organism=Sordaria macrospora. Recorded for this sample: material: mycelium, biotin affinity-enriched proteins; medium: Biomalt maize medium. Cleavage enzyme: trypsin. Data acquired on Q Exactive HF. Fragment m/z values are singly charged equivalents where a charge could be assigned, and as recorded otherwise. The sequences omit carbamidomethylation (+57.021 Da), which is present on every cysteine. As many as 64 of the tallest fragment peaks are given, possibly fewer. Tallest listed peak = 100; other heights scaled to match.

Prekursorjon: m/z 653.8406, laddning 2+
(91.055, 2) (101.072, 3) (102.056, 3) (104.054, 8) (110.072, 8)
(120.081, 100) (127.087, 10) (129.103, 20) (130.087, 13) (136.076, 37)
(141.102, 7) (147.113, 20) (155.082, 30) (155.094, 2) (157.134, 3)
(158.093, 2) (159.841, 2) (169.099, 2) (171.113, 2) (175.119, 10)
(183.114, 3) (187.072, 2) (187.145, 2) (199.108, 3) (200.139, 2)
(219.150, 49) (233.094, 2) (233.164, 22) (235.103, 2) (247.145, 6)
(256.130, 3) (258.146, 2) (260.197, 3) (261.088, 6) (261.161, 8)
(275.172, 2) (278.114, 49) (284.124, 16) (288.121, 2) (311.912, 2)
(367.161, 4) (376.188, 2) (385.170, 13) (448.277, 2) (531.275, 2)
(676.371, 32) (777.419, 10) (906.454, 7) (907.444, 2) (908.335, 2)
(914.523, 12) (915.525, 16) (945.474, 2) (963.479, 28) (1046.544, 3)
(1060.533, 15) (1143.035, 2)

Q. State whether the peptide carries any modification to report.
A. The answer is no.

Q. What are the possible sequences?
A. FVPGETPMSTLK
Posterior probability: 0.99

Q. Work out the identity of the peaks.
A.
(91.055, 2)[?] (101.072, 3)[?] (102.056, 3)[imm E] (104.054, 8)[imm M] (110.072, 8)[?]
(120.081, 100)[imm F] (127.087, 10)[internal-PG-CO] (129.103, 20)[y1-H2O] (130.087, 13)[y1-NH3] (136.076, 37)[?]
(141.102, 7)[?] (147.113, 20)[y1] (155.082, 30)[internal-PG] (155.094, 2)[?] (157.134, 3)[?]
(158.093, 2)[?] (159.841, 2)[?] (169.099, 2)[?] (171.113, 2)[internal-TP-CO] (175.119, 10)[?]
(183.114, 3)[?] (187.072, 2)[internal-GE] (187.145, 2)[?] (199.108, 3)[internal-TP] (200.139, 2)[?]
(219.150, 49)[a2] (233.094, 2)[?] (233.164, 22)[?] (235.103, 2)[?] (247.145, 6)[b2]
(256.130, 3)[?] (258.146, 2)[?] (260.197, 3)[y2] (261.088, 6)[?] (261.161, 8)[?]
(275.172, 2)[?] (278.114, 49)[?] (284.124, 16)[internal-PGE] (288.121, 2)[internal-GET] (311.912, 2)[?]
(367.161, 4)[?] (376.188, 2)[?] (385.170, 13)[internal-PGET] (448.277, 2)[y4] (531.275, 2)[?]
(676.371, 32)[y6] (777.419, 10)[y7] (906.454, 7)[y8] (907.444, 2)[?] (908.335, 2)[?]
(914.523, 12)[?] (915.525, 16)[?] (945.474, 2)[y9-H2O] (963.479, 28)[y9] (1046.544, 3)[?]
(1060.533, 15)[y10] (1143.035, 2)[?]

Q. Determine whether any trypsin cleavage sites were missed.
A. None were missed.

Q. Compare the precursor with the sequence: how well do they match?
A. Compared with the calculated m/z (653.8392), the error amounts to +2.1 ppm.